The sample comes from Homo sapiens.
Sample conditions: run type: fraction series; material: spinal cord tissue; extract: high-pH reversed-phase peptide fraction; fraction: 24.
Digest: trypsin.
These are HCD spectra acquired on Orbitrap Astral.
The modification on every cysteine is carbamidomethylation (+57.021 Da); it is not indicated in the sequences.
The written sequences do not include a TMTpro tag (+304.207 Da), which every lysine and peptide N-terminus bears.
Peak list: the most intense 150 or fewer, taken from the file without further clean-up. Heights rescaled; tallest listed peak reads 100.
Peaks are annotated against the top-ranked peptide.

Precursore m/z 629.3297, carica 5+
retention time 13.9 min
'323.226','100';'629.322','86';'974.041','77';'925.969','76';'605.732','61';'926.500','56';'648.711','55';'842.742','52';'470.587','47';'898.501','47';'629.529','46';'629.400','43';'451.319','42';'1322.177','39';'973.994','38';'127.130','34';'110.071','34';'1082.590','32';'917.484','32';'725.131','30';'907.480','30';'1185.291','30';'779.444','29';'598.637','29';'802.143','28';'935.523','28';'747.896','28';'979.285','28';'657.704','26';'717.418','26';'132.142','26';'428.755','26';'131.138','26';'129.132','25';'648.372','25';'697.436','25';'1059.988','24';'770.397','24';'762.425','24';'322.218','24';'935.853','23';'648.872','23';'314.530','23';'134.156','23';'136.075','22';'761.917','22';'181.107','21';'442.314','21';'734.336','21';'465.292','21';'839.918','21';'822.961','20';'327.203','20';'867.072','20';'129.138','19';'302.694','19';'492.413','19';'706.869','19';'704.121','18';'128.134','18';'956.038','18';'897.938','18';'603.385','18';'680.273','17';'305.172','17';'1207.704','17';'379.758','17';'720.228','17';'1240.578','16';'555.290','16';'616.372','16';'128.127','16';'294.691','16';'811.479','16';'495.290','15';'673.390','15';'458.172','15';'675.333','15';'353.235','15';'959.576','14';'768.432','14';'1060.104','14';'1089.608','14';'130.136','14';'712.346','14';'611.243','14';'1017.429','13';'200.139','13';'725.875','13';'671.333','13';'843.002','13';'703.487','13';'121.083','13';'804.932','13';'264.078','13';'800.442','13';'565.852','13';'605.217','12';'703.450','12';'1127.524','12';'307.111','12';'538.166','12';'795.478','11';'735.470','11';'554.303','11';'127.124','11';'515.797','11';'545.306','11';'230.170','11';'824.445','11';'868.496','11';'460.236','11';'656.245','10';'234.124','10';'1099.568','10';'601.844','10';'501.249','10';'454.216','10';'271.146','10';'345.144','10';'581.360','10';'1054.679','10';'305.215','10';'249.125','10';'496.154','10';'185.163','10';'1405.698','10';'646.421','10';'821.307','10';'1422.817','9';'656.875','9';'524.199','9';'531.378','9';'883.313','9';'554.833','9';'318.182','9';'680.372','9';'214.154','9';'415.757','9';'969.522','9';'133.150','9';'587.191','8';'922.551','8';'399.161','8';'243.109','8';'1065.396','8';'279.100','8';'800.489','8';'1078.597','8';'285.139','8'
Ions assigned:
ion	m/z
immonium H	110.071
tag reporter	127.124
tag reporter	127.130
tag reporter	128.127
tag reporter	128.134
tag reporter	129.132
tag reporter	129.138
tag reporter	130.136
tag reporter	131.138
tag reporter	132.142
tag reporter	133.150
tag reporter	134.156
immonium Y	136.075
cleaved tag	305.215
y4 2+	415.757
y1	451.319
y5 2+	465.292
y6 2+	545.306
y7 2+	601.844
y8-H2O 2+	656.875
y3	717.418
y10 2+	779.444
y15 2+	1060.104
y6	1089.608
Peptide candidates:
  M(ox)PCAEDYLSVVLNQLCVLHEK - 90%
Molecular formula: C125[13C]14H226N30[15N]4O41S3
Calculated mass: 3141.6158 Da
Mass error: -1.2 ppm
Share of listed intensity explained: 16%
Bonds covered: 8 of 20
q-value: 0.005
Protein: Albumin (ALB, P02768)
Location: 470-490